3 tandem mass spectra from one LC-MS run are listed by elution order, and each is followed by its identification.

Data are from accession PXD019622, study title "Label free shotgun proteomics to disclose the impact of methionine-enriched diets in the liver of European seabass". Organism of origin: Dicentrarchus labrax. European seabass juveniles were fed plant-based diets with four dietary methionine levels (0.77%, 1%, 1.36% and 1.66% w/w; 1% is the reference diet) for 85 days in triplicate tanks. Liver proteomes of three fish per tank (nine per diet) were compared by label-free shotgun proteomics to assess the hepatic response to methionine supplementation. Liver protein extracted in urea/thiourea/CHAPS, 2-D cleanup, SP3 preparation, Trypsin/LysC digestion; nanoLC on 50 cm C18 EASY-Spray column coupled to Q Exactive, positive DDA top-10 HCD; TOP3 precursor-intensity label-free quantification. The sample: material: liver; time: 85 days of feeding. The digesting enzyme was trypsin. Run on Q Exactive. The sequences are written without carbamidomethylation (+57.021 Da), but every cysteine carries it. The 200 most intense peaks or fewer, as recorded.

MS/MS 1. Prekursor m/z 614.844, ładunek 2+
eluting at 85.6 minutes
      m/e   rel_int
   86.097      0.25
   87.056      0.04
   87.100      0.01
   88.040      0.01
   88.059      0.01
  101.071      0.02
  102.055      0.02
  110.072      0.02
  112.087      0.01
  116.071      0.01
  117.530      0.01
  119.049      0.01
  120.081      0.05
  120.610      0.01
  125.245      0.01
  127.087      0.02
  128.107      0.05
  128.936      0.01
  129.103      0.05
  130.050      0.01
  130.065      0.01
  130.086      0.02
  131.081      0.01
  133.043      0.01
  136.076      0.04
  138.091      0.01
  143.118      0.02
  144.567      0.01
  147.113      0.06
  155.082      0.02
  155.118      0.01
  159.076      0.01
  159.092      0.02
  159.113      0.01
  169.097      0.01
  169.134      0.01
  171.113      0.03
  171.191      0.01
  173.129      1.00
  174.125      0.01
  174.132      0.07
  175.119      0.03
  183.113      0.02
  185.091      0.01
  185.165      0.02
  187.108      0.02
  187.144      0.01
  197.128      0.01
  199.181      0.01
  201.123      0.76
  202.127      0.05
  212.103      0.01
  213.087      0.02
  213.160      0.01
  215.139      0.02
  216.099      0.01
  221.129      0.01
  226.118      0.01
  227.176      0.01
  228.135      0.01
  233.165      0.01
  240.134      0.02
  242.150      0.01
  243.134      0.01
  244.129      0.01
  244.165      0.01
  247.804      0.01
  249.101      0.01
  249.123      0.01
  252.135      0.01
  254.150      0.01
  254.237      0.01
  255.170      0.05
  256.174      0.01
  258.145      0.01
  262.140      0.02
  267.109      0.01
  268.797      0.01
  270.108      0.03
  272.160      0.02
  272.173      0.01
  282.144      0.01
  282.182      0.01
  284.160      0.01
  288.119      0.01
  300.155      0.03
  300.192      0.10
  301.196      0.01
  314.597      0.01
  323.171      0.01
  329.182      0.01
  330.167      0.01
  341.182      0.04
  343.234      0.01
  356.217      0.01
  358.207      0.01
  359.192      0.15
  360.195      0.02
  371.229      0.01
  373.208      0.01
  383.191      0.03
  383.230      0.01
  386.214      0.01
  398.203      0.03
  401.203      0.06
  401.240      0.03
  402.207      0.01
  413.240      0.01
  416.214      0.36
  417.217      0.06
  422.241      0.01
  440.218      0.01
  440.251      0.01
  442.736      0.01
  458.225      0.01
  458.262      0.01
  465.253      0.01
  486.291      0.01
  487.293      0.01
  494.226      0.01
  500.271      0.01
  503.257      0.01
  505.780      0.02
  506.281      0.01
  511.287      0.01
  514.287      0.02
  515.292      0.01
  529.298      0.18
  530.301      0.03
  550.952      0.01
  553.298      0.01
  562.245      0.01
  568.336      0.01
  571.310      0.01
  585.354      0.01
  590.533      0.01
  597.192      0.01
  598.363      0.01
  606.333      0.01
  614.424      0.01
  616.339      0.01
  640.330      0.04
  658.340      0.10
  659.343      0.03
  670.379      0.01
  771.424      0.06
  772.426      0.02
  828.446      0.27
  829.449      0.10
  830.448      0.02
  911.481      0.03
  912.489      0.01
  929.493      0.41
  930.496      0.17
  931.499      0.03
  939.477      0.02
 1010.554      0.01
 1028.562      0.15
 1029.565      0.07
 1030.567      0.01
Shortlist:
1) SLVTGLEIGPDK	0.99
Bonds covered: 10 of 11
Protein: Collagen type VI alpha 6 chain (LOC127362922, A0A8P4GET1)
Protein's organism: Dicentrarchus labrax
Peak identities:
* 86.10 = imm(L/I)
* 87.10 = imm(L/I) 13C
* 88.04 = imm(D)
* 102.06 = imm(E)
* 127.09 = internal GP-CO
* 129.10 = y(1)-H2O
* 130.09 = y(1)-NH3
* 131.08 = internal TG-CO
* 143.12 = internal GL-CO
* 147.11 = y(1)
* 155.08 = internal GP
* 159.08 = internal TG
* 171.11 = internal GL
* 173.13 = a(2)
* 174.13 = a(2) 13C
* 183.11 = b(2)-H2O
* 185.09 = internal PD-CO
* 185.17 = internal LV-CO
* 201.12 = b(2)
* 202.13 = b(2) 13C
* 213.09 = internal PD
* 213.16 = internal LV
* 215.14 = internal LE-CO
* 240.13 = internal VTG-H2O
* 243.13 = internal LE
* 244.13 = y(2)-H2O
* 254.15 = internal TGL-H2O
* 258.15 = internal VTG
* 262.14 = y(2)
* 270.11 = internal GPD
* 272.16 = internal TGL
* 282.14 = internal GLE-H2O
* 282.18 = b(3)-H2O
* 300.16 = internal GLE
* 300.19 = b(3)
* 301.20 = b(3) 13C
* 341.18 = y(3)-H2O
* 356.22 = internal LEI
* 359.19 = y(3)
* 360.20 = y(3) 13C
* 371.23 = internal LVTG
* 383.19 = internal IGPD
* 383.23 = b(4)-H2O
* 386.21 = y(7)++
* 398.20 = y(4)-H2O
* 401.20 = internal TGLE
* 401.24 = b(4)
* 402.21 = internal TGLE 13C
* 413.24 = internal GLEI
* 416.21 = y(4)
* 417.22 = y(4) 13C
* 440.25 = b(5)-H2O
* 458.26 = b(5)
* 465.25 = y(9)++
* 505.78 = y(10)-H2O++
* 506.28 = y(10)-H2O++ 13C
* 511.29 = y(5)-H2O
* 529.30 = y(5)
* 530.30 = y(5) 13C
* 606.33 = prec-NH3++
* 640.33 = y(6)-H2O
* 658.34 = y(6)
* 659.34 = y(6) 13C
* 771.42 = y(7)
* 772.43 = y(7) 13C
* 828.45 = y(8)
* 829.45 = y(8) 13C
* 830.45 = y(8) 13C2
* 911.48 = y(9)-H2O
* 912.49 = y(9)-H2O 13C
* 929.49 = y(9)
* 930.50 = y(9) 13C
* 931.50 = y(9) 13C2
* 1010.55 = y(10)-H2O
* 1028.56 = y(10)
* 1029.57 = y(10) 13C
* 1030.57 = y(10) 13C2

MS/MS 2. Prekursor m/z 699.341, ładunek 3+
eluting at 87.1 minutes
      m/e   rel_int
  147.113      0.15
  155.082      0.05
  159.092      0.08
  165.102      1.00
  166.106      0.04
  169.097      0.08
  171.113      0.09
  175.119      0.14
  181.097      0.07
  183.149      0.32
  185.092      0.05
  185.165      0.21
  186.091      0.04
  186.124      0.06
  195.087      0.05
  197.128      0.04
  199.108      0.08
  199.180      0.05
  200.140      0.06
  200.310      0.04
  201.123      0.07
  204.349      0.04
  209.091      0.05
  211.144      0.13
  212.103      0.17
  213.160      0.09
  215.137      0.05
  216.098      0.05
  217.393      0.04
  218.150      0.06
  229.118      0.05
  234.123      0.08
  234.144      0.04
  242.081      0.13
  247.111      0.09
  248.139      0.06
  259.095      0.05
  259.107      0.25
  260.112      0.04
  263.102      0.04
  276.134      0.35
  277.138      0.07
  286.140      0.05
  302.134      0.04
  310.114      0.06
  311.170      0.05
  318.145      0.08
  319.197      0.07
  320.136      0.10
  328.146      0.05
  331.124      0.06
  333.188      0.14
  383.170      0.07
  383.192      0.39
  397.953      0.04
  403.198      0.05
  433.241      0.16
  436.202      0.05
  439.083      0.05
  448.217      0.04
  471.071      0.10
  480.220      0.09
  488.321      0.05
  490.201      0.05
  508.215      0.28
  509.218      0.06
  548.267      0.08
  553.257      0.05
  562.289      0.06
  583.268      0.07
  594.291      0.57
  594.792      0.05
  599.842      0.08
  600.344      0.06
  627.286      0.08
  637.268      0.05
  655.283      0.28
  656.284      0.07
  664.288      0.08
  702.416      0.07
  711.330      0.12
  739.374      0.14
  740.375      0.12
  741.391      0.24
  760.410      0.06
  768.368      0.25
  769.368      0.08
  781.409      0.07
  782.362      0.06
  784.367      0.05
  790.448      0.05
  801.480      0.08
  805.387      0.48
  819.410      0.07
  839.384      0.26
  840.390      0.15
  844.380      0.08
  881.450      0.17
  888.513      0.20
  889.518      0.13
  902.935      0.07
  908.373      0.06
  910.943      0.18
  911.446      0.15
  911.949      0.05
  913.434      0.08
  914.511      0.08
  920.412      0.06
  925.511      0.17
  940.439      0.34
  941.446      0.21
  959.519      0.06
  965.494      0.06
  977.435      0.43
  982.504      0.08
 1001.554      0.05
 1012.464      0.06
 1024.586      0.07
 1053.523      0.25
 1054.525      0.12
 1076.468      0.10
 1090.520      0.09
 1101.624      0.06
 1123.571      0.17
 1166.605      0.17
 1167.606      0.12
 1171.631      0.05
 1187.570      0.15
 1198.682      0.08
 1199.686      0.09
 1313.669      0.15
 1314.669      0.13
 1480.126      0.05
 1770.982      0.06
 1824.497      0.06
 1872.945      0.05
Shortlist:
1) FQPTDGHFLLTGAYDNTAK	0.99
Bonds covered: 13 of 18
Protein: Pre-mRNA processing factor 4 (PRP4)-like domain-containing protein (prpf4, A0A8P4JYP7)
Protein's organism: Dicentrarchus labrax
Peak identities:
* 147.11 = y(1)
* 200.14 = y(2)-H2O
* 201.12 = y(2)-NH3
* 218.15 = y(2)
* 248.14 = a(2)
* 259.11 = b(2)-NH3
* 260.11 = b(2)-NH3 13C
* 276.13 = b(2)
* 277.14 = b(2) 13C
* 310.11 = internal DGH
* 319.20 = y(3)
* 331.12 = internal DNT
* 383.17 = b(7)-H2O++
* 433.24 = y(4)
* 508.22 = internal PTDGH
* 509.22 = internal PTDGH 13C
* 548.27 = y(5)
* 655.28 = internal PTDGHF
* 656.28 = internal PTDGHF 13C
* 711.33 = y(6)
* 782.36 = y(7)
* 839.38 = y(8)
* 840.39 = y(8) 13C
* 910.94 = y(17)++
* 911.45 = y(17)++ 13C
* 911.95 = y(17)++ 13C2
* 940.44 = y(9)
* 941.45 = y(9) 13C
* 1053.52 = y(10)
* 1054.53 = y(10) 13C
* 1166.61 = y(11)
* 1167.61 = y(11) 13C
* 1313.67 = y(12)
* 1314.67 = y(12) 13C

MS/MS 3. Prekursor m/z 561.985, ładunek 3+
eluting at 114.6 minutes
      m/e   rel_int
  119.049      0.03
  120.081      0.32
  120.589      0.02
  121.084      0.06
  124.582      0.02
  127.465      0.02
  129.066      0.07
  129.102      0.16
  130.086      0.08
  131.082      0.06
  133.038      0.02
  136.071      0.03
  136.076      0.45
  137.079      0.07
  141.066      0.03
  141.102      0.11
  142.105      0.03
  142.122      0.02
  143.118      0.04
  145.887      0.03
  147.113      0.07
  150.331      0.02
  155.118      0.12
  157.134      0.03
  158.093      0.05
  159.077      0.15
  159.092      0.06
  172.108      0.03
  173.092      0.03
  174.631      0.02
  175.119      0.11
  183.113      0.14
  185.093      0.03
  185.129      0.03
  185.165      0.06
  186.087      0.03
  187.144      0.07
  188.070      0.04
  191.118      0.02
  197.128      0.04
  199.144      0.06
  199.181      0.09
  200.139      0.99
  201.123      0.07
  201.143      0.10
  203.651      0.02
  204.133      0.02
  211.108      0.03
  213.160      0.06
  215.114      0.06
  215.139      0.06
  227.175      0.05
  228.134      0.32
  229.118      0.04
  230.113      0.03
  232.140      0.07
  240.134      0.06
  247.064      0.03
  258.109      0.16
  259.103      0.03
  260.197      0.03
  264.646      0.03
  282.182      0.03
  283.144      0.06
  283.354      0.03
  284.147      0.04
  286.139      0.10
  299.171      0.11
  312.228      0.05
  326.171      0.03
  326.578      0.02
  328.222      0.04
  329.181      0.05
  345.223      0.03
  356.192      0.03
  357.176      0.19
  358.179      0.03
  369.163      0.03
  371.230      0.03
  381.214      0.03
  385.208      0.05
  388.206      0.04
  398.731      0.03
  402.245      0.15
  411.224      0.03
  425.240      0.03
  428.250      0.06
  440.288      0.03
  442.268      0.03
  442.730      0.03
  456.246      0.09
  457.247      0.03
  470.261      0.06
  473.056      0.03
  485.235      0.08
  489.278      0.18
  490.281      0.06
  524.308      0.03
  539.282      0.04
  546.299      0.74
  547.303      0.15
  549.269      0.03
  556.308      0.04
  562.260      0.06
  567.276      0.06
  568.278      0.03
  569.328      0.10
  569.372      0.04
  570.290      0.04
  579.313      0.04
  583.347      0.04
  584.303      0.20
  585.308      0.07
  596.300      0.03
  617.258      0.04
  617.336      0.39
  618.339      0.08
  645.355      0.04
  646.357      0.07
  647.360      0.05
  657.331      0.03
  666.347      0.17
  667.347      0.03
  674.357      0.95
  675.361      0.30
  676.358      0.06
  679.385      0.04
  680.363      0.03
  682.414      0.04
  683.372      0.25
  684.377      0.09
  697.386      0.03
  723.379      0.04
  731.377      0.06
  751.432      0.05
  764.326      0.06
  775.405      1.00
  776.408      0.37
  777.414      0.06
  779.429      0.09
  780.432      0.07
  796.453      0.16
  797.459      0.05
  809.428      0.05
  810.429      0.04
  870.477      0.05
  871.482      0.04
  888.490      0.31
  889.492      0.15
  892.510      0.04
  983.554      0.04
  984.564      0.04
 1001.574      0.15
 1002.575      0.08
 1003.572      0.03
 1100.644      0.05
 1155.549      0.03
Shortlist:
1) NIAGEVVLITGAGSGIGR	0.99
Bonds covered: 16 of 17
Protein: Epidermal retinal dehydrogenase 2 (LOC127370060, A0A8P4K722)
Protein's organism: Dicentrarchus labrax
Peak identities:
* 129.07 = internal AG
* 131.08 = internal TG-CO
* 141.07 = internal TG-H2O
* 157.13 = internal IA-CO
* 158.09 = y(1)-NH3
* 159.08 = internal TG
* 175.12 = y(1)
* 185.13 = internal IA
* 185.17 = internal VL-CO
* 186.09 = internal GAG
* 187.14 = internal IT-CO
* 197.13 = internal IT-H2O
* 199.14 = internal VV
* 199.18 = internal LI-CO
* 200.14 = a(2)
* 201.12 = internal EV-CO
* 201.14 = a(2) 13C
* 211.11 = b(2)-NH3
* 213.16 = internal VL
* 215.11 = y(2)-NH3
* 215.14 = internal IT
* 227.18 = internal LI
* 228.13 = b(2)
* 229.12 = internal EV
* 230.11 = internal TGA
* 232.14 = y(2)
* 258.11 = internal AGE
* 264.65 = y(6)-H2O++
* 286.14 = internal GEV
* 299.17 = b(3)
* 312.23 = internal VVL
* 328.22 = internal LIT
* 345.22 = y(3)
* 356.19 = b(4)
* 357.18 = internal AGEV
* 358.18 = internal AGEV 13C
* 385.21 = internal GEVV
* 388.21 = y(9)++
* 402.25 = y(4)
* 485.24 = b(5)
* 489.28 = y(5)
* 490.28 = y(5) 13C
* 546.30 = y(6)
* 547.30 = y(6) 13C
* 556.31 = prec-NH3+++
* 567.28 = b(6)-NH3
* 568.28 = b(6)-NH3 13C
* 584.30 = b(6)
* 585.31 = b(6) 13C
* 617.34 = y(7)
* 618.34 = y(7) 13C
* 657.33 = y(8)-NH3
* 666.35 = b(7)-NH3
* 667.35 = b(7)-NH3 13C
* 674.36 = y(8)
* 675.36 = y(8) 13C
* 676.36 = y(8) 13C2
* 683.37 = b(7)
* 684.38 = b(7) 13C
* 775.41 = y(9)
* 776.41 = y(9) 13C
* 777.41 = y(9) 13C2
* 779.43 = b(8)-NH3
* 780.43 = b(8)-NH3 13C
* 796.45 = b(8)
* 797.46 = b(8) 13C
* 870.48 = y(10)-H2O
* 871.48 = y(10)-H2O 13C
* 888.49 = y(10)
* 889.49 = y(10) 13C
* 892.51 = b(9)-NH3
* 983.55 = y(11)-H2O
* 984.56 = y(11)-H2O 13C
* 1001.57 = y(11)
* 1002.58 = y(11) 13C
* 1003.57 = y(11) 13C2
* 1100.64 = y(12)